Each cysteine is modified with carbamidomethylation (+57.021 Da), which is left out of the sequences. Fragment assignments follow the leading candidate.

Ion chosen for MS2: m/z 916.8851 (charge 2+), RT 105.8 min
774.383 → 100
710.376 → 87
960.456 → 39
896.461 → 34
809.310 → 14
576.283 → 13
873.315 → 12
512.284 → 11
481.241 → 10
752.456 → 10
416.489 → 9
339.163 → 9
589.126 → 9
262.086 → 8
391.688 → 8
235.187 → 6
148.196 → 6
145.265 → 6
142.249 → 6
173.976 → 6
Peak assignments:
| m/z | ion |
|---|---|
| 576.283 | y5+ |
| 774.383 | y7+ |
| 960.456 | y8+ |
| 873.315 | b7+ |
| 512.284 | y5-CH4SO+ |
| 896.461 | y8-CH4SO+ |
| 809.310 | b7-CH4SO+ |
| 262.086 | int(M(+15.99)N) |
| 481.241 | int(PTGPQ) |
Suggested sequence: ADFDM(+15.99)NYWPTGPQM(+15.99)K
ID confidence: toss-up, 60%
Close rivals: something unlisted, toss-up, 40%
Neutral mass: 1831.756 Da

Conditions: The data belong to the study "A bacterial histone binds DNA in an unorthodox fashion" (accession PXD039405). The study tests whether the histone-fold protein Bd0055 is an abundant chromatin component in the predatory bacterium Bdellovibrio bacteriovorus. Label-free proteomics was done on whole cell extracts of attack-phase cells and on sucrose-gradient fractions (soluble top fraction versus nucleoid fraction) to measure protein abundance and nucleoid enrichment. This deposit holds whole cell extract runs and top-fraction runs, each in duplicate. Protease used: trypsin. Fragmentation method: HCD.